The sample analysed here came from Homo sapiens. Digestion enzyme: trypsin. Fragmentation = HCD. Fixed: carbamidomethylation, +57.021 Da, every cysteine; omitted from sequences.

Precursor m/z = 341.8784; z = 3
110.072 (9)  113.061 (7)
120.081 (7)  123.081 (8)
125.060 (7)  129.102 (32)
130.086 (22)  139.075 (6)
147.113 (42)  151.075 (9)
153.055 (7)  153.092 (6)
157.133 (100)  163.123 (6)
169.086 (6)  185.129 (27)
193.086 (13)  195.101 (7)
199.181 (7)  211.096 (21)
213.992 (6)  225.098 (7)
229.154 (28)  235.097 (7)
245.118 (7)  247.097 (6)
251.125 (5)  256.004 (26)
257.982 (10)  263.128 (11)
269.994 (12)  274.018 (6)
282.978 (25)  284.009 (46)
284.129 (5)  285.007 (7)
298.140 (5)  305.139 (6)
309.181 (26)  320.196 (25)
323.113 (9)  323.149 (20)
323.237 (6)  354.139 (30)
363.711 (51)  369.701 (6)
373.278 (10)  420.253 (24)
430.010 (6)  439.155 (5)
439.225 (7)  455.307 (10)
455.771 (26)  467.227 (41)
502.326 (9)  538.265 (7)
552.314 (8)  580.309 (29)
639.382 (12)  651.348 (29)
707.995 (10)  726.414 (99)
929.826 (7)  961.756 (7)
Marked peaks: 147.11 = y1 | 373.28 = y3 | 502.33 = y4 | 639.38 = y5 | 320.20 = y5^2 | 726.41 = y6 | 363.71 = y6^2 | 420.25 = y7^2 | 455.77 = y8^2 | 185.13 = b2 | 651.35 = b6 | 129.10 = y1-H2O | 130.09 = y1-NH3 | 157.13 = a2 | 225.10 = internal SH | 354.14 = internal SHQ(deam) | 467.23 = internal ISHQ(deam) | 110.07 = Imm-H
What it could be:
* LAISHQ(deam)LIK (very strong)
Elemental formula: C47H82N12O13 | Monoisotopic mass: 1022.6124 Da | Error: +0.9 ppm | Backbone bonds with an ion: 7 of 8 | From protein: NAD(P)H pyrophosphatase NUDT13, mitochondrial (NUDT13, Q86X67) | Precursor neutral mass: 1022.613 Da